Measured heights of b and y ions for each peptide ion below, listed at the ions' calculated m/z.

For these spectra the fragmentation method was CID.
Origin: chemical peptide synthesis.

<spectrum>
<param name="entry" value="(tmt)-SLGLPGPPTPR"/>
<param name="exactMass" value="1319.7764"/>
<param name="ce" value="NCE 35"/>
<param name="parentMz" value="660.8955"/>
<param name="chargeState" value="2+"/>
<mz_array>272.172 317.202 430.286 470.272 487.308 567.325 600.392 624.346 697.445 721.399 754.466 834.483 851.519 891.505 1004.589 1049.619 1146.672</mz_array>
<intensity_array>5 16 13 1 41 10 96 6 3 100 25 7 2 32 19 13 3</intensity_array>
<label>"y2" "b1" "b2" "y4" "b3" "y5" "b4" "y6" "b5" "y7" "b6" "y8" "b7" "y9" "y10" "b9" "b10"</label>
</spectrum>

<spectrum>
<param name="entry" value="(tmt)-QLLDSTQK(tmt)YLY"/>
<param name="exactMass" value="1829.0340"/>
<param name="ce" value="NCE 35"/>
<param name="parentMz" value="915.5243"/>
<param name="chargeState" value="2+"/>
<mz_array>358.229 471.313 472.276 584.397 686.914 699.424 768.445 786.456 815.486 824.987 887.504 943.545 1015.562 1044.593 1131.625 1246.652 1359.736 1472.820</mz_array>
<intensity_array>14 12 2 12 35 59 74 4 12 100 5 4 6 5 54 17 12 12</intensity_array>
<label>"b1" "b2" "y5^2" "b3" "b8^2" "b4" "b9^2" "b5" "y4" "b10^2" "b6" "y5" "b7" "y6" "y7" "y8" "y9" "y10"</label>
</spectrum>

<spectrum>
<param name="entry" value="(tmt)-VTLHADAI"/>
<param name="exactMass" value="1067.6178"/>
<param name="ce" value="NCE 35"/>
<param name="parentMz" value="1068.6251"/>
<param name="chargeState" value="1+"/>
<mz_array>329.239 430.286 526.262 543.370 639.346 680.429 740.394 751.466 866.493 937.530</mz_array>
<intensity_array>3 9 4 19 2 30 8 24 100 45</intensity_array>
<label>"b1" "b2" "y5" "b3" "y6" "b4" "y7" "b5" "b6" "b7"</label>
</spectrum>

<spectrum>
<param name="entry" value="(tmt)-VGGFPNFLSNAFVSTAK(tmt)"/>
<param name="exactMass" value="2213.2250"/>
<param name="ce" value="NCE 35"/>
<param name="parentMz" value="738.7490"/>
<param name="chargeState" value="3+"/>
<mz_array>376.276 441.268 447.313 533.808 548.361 577.324 590.350 633.866 635.393 687.403 707.401 801.446 881.529 948.514 952.567 1061.598 1148.630 1333.710</mz_array>
<intensity_array>100 14 67 2 44 5 14 7 70 7 26 7 16 7 2 14 2 7</intensity_array>
<label>"y1" "y6^2" "y2" "y8^2" "y3" "y9^2" "b4" "y10^2" "y4" "b5" "y11^2" "b6" "y6" "b7" "y7" "b8" "b9" "b11"</label>
</spectrum>

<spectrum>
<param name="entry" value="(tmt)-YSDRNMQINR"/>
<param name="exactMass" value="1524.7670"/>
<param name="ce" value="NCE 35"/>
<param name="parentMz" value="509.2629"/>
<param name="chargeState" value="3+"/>
<mz_array>175.119 201.627 289.162 331.176 376.200 388.198 393.234 402.246 433.222 466.248 480.266 498.742 523.762 530.305 562.771 595.292 619.313 661.345 676.335 775.388 865.437</mz_array>
<intensity_array>17 1 7 2 30 15 9 35 17 100 15 38 3 16 36 48 21 10 84 13 1</intensity_array>
<label>"y1" "y3^2" "y2" "y5^2" "b4^2" "y6^2" "b1" "y3" "b5^2" "y7^2" "b2" "b6^2" "y8^2" "y4" "b7^2" "b3" "b8^2" "y5" "b9^2" "y6" "b5"</label>
</spectrum>

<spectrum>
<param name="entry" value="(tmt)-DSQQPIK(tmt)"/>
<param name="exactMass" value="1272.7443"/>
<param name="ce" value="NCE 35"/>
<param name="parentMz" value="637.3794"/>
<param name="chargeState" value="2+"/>
<mz_array>345.197 357.739 376.276 432.229 489.360 560.288 586.413 688.346 714.471 785.399 842.530 898.483 929.562</mz_array>
<intensity_array>29 1 44 11 6 30 100 74 8 6 8 25 34</intensity_array>
<label>"b1" "y4^2" "y1" "b2" "y2" "b3" "y3" "b4" "y4" "b5" "y5" "b6" "y6"</label>
</spectrum>

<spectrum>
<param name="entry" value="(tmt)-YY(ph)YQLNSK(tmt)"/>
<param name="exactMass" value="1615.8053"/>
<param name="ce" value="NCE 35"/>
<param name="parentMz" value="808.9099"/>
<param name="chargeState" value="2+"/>
<mz_array>376.276 393.234 463.308 577.351 636.263 690.435 799.327 818.493 927.385 981.557 1040.469 1154.512 1224.586 1241.544</mz_array>
<intensity_array>40 33 63 93 35 64 100 20 56 47 49 67 61 13</intensity_array>
<label>"y1" "b1" "y2" "y3" "b2" "y4" "b3" "y5" "b4" "y6" "b5" "b6" "y7" "b7"</label>
</spectrum>

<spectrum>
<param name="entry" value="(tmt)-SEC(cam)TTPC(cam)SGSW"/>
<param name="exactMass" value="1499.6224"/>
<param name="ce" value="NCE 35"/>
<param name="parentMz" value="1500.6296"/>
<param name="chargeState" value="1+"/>
<mz_array>446.245 606.275 693.266 707.323 794.314 808.371 905.424 1055.392 1065.454 1152.486 1184.435 1209.508 1296.540</mz_array>
<intensity_array>7 14 18 25 3 100 1 2 18 21 1 22 51</intensity_array>
<label>"b2" "b3" "y6" "b4" "y7" "b5" "b6" "y9" "b7" "b8" "y10" "b9" "b10"</label>
</spectrum>